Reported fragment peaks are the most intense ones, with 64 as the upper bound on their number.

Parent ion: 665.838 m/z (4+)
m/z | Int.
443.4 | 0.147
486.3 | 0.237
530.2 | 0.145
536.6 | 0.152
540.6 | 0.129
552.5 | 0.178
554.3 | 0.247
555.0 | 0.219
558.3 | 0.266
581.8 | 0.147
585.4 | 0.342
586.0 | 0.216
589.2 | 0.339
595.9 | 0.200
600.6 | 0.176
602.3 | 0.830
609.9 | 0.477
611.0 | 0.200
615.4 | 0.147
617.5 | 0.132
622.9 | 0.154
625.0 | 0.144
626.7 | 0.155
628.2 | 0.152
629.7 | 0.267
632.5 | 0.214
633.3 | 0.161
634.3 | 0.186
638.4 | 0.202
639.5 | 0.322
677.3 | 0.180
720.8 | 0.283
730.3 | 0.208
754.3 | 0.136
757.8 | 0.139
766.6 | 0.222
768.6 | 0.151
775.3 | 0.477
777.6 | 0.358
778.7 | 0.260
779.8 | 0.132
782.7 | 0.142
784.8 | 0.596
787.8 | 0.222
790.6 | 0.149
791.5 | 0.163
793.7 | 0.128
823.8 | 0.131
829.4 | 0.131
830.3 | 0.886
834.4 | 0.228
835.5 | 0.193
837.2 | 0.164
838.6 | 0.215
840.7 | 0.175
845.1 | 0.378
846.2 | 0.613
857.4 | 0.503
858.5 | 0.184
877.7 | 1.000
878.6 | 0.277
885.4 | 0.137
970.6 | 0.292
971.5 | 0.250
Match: RTANDAVELHIKNVQHSDQGHYK
ID confidence: 0.99
Mods: none
Calculated monoisotopic mass: 2659.3215 Da
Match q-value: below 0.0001
Protein match: Prostaglandin F2 receptor negative regulator (PTGFRN, F1MT41)
Position in protein: 96-118
Organism: Bos taurus
Precursor neutral mass: 2659.323 Da
Order not shown by the fragments: R1-N4, A6-E8, I11-H16, S17-D18, Q19-H21, Y22-K23
Ion assignments: 632.5 (y5), 834.4 (y7), 777.6 (y13^2), 846.2 (y14^2), 443.4 (b4), 558.3 (b5), 857.4 (b8), 970.6 (b9), 609.9 (b16^3), 784.8 (b21^3), 858.5 (b8 isotope)

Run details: Sample organism: Bos taurus. Conditions of this sample: material: follicular fluid extracellular vesicles; setting: small antral follicles 3-6 mm; extract: SDS-PAGE 10 bands, in-gel trypsin digest. Peptides were generated by digestion with trypsin. The experiment used LTQ Orbitrap Velos as its mass spectrometer. Expect fragment mass errors of up to 0.5 m/z.